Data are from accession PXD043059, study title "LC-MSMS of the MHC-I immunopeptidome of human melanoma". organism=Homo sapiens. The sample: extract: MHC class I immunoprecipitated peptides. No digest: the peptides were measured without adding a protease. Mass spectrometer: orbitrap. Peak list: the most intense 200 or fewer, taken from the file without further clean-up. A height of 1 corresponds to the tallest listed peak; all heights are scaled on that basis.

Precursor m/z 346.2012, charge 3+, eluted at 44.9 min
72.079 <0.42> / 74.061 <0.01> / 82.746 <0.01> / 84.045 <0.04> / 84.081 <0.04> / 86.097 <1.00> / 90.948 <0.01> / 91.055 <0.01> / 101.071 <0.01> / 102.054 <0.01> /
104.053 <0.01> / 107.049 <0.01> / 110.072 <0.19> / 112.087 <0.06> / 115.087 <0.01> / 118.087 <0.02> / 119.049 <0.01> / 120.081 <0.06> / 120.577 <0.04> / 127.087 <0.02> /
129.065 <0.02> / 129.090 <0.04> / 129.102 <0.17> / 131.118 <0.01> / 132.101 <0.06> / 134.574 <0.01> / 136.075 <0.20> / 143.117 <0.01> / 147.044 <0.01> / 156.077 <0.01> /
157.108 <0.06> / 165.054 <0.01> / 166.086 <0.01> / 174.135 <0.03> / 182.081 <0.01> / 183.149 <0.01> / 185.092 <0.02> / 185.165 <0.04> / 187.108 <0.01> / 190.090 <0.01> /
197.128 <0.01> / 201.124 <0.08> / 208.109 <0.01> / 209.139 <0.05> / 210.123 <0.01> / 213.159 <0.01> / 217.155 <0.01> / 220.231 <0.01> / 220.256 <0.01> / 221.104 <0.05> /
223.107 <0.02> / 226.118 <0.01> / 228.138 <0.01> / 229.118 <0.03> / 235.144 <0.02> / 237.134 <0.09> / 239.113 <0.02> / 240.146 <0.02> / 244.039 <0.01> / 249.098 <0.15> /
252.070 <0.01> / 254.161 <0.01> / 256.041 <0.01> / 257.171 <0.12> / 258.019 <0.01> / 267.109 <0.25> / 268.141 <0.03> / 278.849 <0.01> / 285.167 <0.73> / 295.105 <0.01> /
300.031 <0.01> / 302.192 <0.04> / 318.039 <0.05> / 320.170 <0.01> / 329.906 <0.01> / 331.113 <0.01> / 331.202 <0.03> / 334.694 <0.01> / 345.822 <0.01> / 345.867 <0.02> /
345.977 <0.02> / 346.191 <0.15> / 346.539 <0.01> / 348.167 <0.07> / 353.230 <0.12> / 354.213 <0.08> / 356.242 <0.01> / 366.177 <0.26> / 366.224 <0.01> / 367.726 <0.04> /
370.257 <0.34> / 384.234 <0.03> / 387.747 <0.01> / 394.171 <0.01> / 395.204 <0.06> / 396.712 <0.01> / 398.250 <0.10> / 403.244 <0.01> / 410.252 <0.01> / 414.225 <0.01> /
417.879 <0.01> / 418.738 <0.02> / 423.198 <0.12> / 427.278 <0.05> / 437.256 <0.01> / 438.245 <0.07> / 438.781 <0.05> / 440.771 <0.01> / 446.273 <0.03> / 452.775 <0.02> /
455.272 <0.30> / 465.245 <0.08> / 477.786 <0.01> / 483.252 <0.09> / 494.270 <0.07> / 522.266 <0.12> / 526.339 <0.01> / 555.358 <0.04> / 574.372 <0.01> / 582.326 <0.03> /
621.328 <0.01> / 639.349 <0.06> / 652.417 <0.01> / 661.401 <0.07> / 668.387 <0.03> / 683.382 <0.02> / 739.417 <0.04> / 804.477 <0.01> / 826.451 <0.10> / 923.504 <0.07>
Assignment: RQIGVEHVV
Posterior probability: 99%
Alternative assignments: none close
Modifications: none; Theoretical neutral mass: 1035.5825 Da; Cleavages seen: 7 of 8; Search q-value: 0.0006; Source protein: Elongation factor Tu, mitochondrial (TUFM, P49411); Taxon: Homo sapiens; Neutral mass: 1035.582 Da; Residues whose order the peaks leave open: R1-Q2
Identified fragments:
  118.09 y1
  217.16 y2
  354.21 y3
  483.25 y4
  582.33 y5
  639.35 y6
  285.17 b2
  398.25 b3
  455.27 b4
  228.14 b4^2
  683.38 b6
  465.25 y4-H2O
  621.33 y6-H2O
  268.14 b2-NH3
  134.57 b2-NH3^2
  437.26 b4-H2O
  438.25 b4-NH3
  257.17 a2
  370.26 a3
  427.28 a4
  201.12 internal-VE-CO
  209.14 internal-HV-CO
  229.12 internal-VE
  237.13 internal-HV
  239.11 internal-EH-CO
  249.10 internal-EH-H2O
  267.11 internal-EH
  348.17 internal-VEH-H2O
  366.18 internal-VEH
  423.20 internal-GVEH
  72.08 V immonium
  84.05 E-H2O immonium
  86.10 L/I immonium
  101.07 Q immonium
  102.05 E immonium
  110.07 H immonium
  112.09 R-NH3 immonium